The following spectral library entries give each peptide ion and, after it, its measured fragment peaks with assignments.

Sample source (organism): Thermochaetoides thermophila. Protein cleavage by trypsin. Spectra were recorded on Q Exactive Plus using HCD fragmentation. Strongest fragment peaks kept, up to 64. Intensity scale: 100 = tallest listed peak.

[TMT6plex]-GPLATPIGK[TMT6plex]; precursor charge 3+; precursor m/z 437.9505
mz 110.060 intensity 1
mz 110.071 intensity 17
mz 136.075 intensity 5
mz 155.081 intensity 2
mz 178.628 intensity 3
mz 181.097 intensity 1
mz 183.149 intensity 25 internal PL-CO
mz 192.625 intensity 1
mz 211.144 intensity 5 internal PL
mz 224.139 intensity 1
mz 230.170 intensity 17 whole tag
mz 287.191 intensity 11 b(1)
mz 312.207 intensity 2
mz 322.220 intensity 11 y(4)++
mz 326.204 intensity 3
mz 329.238 intensity 1
mz 335.209 intensity 1
mz 346.264 intensity 3
mz 359.212 intensity 4
mz 360.733 intensity 9
mz 364.235 intensity 1 y(5)-NH3++
mz 365.238 intensity 31
mz 372.715 intensity 3
mz 374.730 intensity 2
mz 376.275 intensity 16 y(1)
mz 379.554 intensity 2
mz 384.243 intensity 3 b(2)
mz 386.712 intensity 3
mz 388.886 intensity 1
mz 432.294 intensity 4
mz 433.296 intensity 100 y(2)
mz 463.307 intensity 12
mz 469.333 intensity 18 a(3)
mz 473.327 intensity 20
mz 478.322 intensity 2
mz 483.312 intensity 5
mz 489.823 intensity 4
mz 494.281 intensity 2
mz 496.327 intensity 1
mz 497.328 intensity 45 b(3)
mz 500.339 intensity 6
mz 514.353 intensity 1
mz 516.333 intensity 1
mz 522.275 intensity 11
mz 524.375 intensity 1
mz 534.345 intensity 9
mz 540.370 intensity 16 a(4)
mz 545.378 intensity 2
mz 546.380 intensity 44 y(3)
mz 556.365 intensity 2
mz 567.362 intensity 3
mz 568.365 intensity 65 b(4)
mz 582.826 intensity 2
mz 607.365 intensity 4
mz 618.381 intensity 2
mz 625.383 intensity 13
mz 634.358 intensity 1
mz 635.359 intensity 21
mz 641.418 intensity 9 a(5)
mz 643.433 intensity 31 y(4)
mz 646.376 intensity 4
mz 651.402 intensity 16 b(5)-H2O
mz 663.403 intensity 5
mz 669.413 intensity 23 b(5)
Confidence: 99%

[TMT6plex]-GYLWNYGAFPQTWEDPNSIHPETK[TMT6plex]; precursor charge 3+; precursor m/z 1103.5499
mz 110.071 intensity 10 imm. H
mz 120.080 intensity 7 imm. F
mz 136.075 intensity 5 imm. Y
mz 159.091 intensity 4 imm. W
mz 173.467 intensity 44
mz 175.118 intensity 3
mz 212.102 intensity 4 internal PN
mz 226.118 intensity 7 internal PQ
mz 230.170 intensity 16 whole tag
mz 248.180 intensity 12
mz 281.123 intensity 4 internal PNS-H2O
mz 299.134 intensity 8 internal PNS
mz 309.154 intensity 4 internal PQT-H2O
mz 327.165 intensity 8 internal PQT
mz 352.212 intensity 4 y(4)++
mz 376.274 intensity 10 y(1)
mz 411.736 intensity 7 y(5)-H2O++
mz 420.742 intensity 13 y(5)++
mz 450.254 intensity 4 b(2)
mz 477.323 intensity 8 y(2)
mz 542.275 intensity 4
mz 549.277 intensity 7 internal PNSIH
mz 563.339 intensity 13 b(3)
mz 606.365 intensity 6 y(3)
mz 626.347 intensity 24 y(9)++
mz 632.310 intensity 3
mz 702.415 intensity 4
mz 703.418 intensity 100 y(4)
mz 731.374 intensity 11
mz 749.417 intensity 9 b(4)
mz 757.313 intensity 9 internal PQTWED
mz 758.410 intensity 4
mz 822.467 intensity 6 y(5)-H2O
mz 840.476 intensity 24 y(5)
mz 842.924 intensity 4
mz 844.460 intensity 6
mz 847.430 intensity 3
mz 863.458 intensity 18 b(5)
mz 943.520 intensity 4
mz 953.561 intensity 5 y(6)
mz 1004.494 intensity 11 y(15)++
mz 1005.009 intensity 10
mz 1006.521 intensity 3
mz 1026.521 intensity 10 b(6)
mz 1040.592 intensity 4 y(7)
mz 1058.547 intensity 6
mz 1083.542 intensity 14 b(7)
mz 1094.525 intensity 3
mz 1097.579 intensity 3
mz 1097.877 intensity 9 precursor-NH3+++
mz 1122.371 intensity 4
mz 1126.585 intensity 7 a(8)
mz 1154.578 intensity 28 b(8)
mz 1218.625 intensity 5
mz 1232.650 intensity 3
mz 1251.692 intensity 15 y(9)
mz 1258.637 intensity 3
mz 1273.652 intensity 5 a(9)
mz 1274.641 intensity 6
mz 1301.648 intensity 38 b(9)
mz 1366.717 intensity 4 y(10)
mz 1526.762 intensity 4 b(11)
mz 1576.757 intensity 4
mz 1931.561 intensity 4
Confidence: 99%

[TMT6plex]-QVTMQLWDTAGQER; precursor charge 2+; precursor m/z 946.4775
mz 105.163 intensity 11
mz 105.168 intensity 6
mz 105.219 intensity 11
mz 105.224 intensity 6
mz 159.091 intensity 4 imm. W
mz 173.461 intensity 7
mz 173.470 intensity 24
mz 175.118 intensity 25 y(1)
mz 230.170 intensity 46 whole tag
mz 248.180 intensity 5
mz 287.134 intensity 5 y(2)-NH3
mz 304.161 intensity 4 y(2)
mz 330.232 intensity 25 a(1)
mz 358.227 intensity 71 b(1)
mz 376.274 intensity 4
mz 429.300 intensity 13 a(2)
mz 455.187 intensity 7
mz 457.296 intensity 35 b(2)
mz 463.305 intensity 7
mz 472.215 intensity 4 y(4)-NH3
mz 489.241 intensity 8 y(4)
mz 543.249 intensity 4 y(5)-NH3
mz 558.344 intensity 30 b(3)
mz 560.276 intensity 10 y(5)
mz 576.389 intensity 6
mz 617.298 intensity 6
mz 643.314 intensity 3 y(6)-H2O
mz 644.301 intensity 5 y(6)-NH3
mz 661.325 intensity 100 y(6)
mz 661.384 intensity 5 a(4)
mz 671.374 intensity 4 b(4)-H2O
mz 689.384 intensity 22 b(4)
mz 706.411 intensity 4
mz 759.322 intensity 3 y(7)-NH3
mz 776.350 intensity 16 y(7)
mz 789.449 intensity 8 a(5)
mz 802.559 intensity 6
mz 817.441 intensity 50 b(5)
mz 902.534 intensity 4 a(6)
mz 924.465 intensity 20
mz 930.526 intensity 43 b(6)
mz 937.472 intensity 16 precursor-H2O++
mz 937.968 intensity 35 precursor-NH3++
mz 962.433 intensity 26 y(8)
mz 1075.512 intensity 24 y(9)
mz 1088.611 intensity 4 a(7)
mz 1116.595 intensity 11 b(7)
mz 1117.614 intensity 4
mz 1185.566 intensity 4 y(10)-H2O
mz 1186.553 intensity 7 y(10)-NH3
mz 1203.570 intensity 17 y(10)
mz 1231.630 intensity 42 b(8)
mz 1332.675 intensity 6 b(9)
mz 1334.611 intensity 22 y(11)
mz 1391.628 intensity 3
mz 1403.713 intensity 4 b(10)
mz 1435.658 intensity 43 y(12)
mz 1534.726 intensity 32 y(13)
mz 1662.785 intensity 10
mz 1690.804 intensity 4
mz 1717.817 intensity 8
mz 1733.817 intensity 10
mz 1734.819 intensity 26
mz 1735.825 intensity 38
Confidence: 99%

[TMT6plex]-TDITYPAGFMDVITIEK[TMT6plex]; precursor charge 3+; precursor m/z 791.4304
mz 104.052 intensity 2 imm. M
mz 120.080 intensity 23 imm. F
mz 136.075 intensity 8 imm. Y
mz 141.101 intensity 2 internal PA-CO
mz 169.097 intensity 4 internal PA
mz 173.470 intensity 7
mz 177.102 intensity 4 internal GF-CO
mz 187.107 intensity 2
mz 187.143 intensity 4 internal IT-CO
mz 197.128 intensity 2 internal IT-H2O
mz 205.097 intensity 3 internal GF
mz 215.138 intensity 4 internal IT
mz 226.118 intensity 13 internal PAG
mz 230.169 intensity 10 whole tag
mz 247.074 intensity 7 internal MD
mz 251.121 intensity 2
mz 336.136 intensity 2 internal GFM
mz 345.191 intensity 9
mz 346.142 intensity 2 internal MDV
mz 373.185 intensity 5 internal PAGF
mz 376.274 intensity 27 y(1)
mz 394.141 intensity 5 internal FMD
mz 403.217 intensity 5
mz 446.243 intensity 8 b(2)
mz 451.163 intensity 6 internal GFMD
mz 460.748 intensity 3
mz 473.329 intensity 3
mz 487.306 intensity 4 y(2)-H2O
mz 496.268 intensity 2
mz 496.768 intensity 2
mz 504.314 intensity 3
mz 505.317 intensity 69 y(2)
mz 524.777 intensity 10
mz 559.328 intensity 10 b(3)
mz 598.312 intensity 5
mz 616.348 intensity 3
mz 618.401 intensity 34 y(3)
mz 619.253 intensity 40 internal PAGFMD
mz 642.364 intensity 9 b(4)-H2O
mz 660.375 intensity 28 b(4)
mz 701.439 intensity 3 y(4)-H2O
mz 718.322 intensity 2
mz 718.443 intensity 3
mz 719.448 intensity 69 y(4)
mz 779.409 intensity 5
mz 782.317 intensity 4
mz 795.443 intensity 10 a(5)
mz 805.428 intensity 15 b(5)-H2O
mz 814.523 intensity 2 y(5)-H2O
mz 822.434 intensity 4
mz 823.438 intensity 100 b(5)
mz 832.532 intensity 37 y(5)
mz 920.489 intensity 2 b(6)
mz 931.604 intensity 4 y(6)
mz 963.532 intensity 2 a(7)
mz 991.527 intensity 25 b(7)
mz 1046.627 intensity 10 y(7)
mz 1048.548 intensity 43 b(8)
mz 1167.623 intensity 3 a(9)
mz 1177.669 intensity 4 y(8)
mz 1195.616 intensity 15 b(9)
mz 1326.650 intensity 3 b(10)
mz 1441.683 intensity 16 b(11)
mz 1540.748 intensity 2 b(12)
Confidence: 99%